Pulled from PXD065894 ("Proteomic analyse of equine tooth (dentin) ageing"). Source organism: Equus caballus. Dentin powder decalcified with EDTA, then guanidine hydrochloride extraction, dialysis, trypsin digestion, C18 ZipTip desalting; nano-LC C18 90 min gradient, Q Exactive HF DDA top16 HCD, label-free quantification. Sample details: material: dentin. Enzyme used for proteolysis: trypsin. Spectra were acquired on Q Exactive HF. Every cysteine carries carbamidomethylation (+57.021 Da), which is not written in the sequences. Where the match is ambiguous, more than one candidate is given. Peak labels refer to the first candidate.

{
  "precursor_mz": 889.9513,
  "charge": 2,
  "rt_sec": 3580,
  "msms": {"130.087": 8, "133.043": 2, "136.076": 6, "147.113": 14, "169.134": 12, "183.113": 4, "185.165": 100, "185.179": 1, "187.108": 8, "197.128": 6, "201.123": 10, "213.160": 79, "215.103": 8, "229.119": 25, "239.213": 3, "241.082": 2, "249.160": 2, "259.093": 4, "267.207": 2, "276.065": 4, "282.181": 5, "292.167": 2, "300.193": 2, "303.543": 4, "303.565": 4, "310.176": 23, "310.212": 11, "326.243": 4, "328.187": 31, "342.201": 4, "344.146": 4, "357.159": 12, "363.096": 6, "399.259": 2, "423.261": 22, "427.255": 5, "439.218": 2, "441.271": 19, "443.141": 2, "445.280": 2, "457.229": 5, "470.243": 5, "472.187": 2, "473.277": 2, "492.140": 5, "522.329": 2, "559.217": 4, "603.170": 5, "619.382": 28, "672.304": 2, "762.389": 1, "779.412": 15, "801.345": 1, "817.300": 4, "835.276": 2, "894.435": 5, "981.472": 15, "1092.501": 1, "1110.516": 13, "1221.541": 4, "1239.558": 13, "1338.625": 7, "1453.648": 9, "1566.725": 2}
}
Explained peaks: y1 +K 147.113; y2 +Y 310.176; y3 +L 423.261; y4 +V 522.329; y5 +P 619.382; y6 +C 779.412; y7 +D 894.435; y8 +S 981.472; y9 +E 1110.516; y10 +E 1239.558; y11 +V 1338.625; y12 +D 1453.648; y13 +L 1566.725; b2 +LV 213.160; b3 +L 326.243; b4 +D 441.271; y1-NH3 130.087; y2-H2O 292.167; y6-NH3 762.389; y9-H2O 1092.501; y10-H2O 1221.541; a2 185.165; int(PV-CO) 169.134; int(DV-CO) 187.108; int(PV) 197.128; int(LD-CO) 201.123; int(DV) 215.103; int(LD) 229.119; int(EE-H2O) 241.082; int(EE) 259.093; int(DC) 276.065; int(PVL) 310.212; int(VLD) 328.187; int(DVE) 344.146; int(CPV) 357.159; int(SDC) 363.096; int(VLDV) 427.255; int(LDVE) 457.229; int(CPVL) 470.243; int(DCPV) 472.187; int(PVLY) 473.277; int(ESDC) 492.140; Imm-C(cam) 133.043; Imm-Y 136.076
Suggested sequence: LVLDVEESDCPVLYK
Probability correct: 0.99
Formula: C79H127N17O27S
Calculated mass: 1777.8808 Da
Share of listed intensity explained: 91%
Bond coverage: 13 of 14
Precursor neutral mass: 1777.888 Da
Termini: one end was not made by the enzyme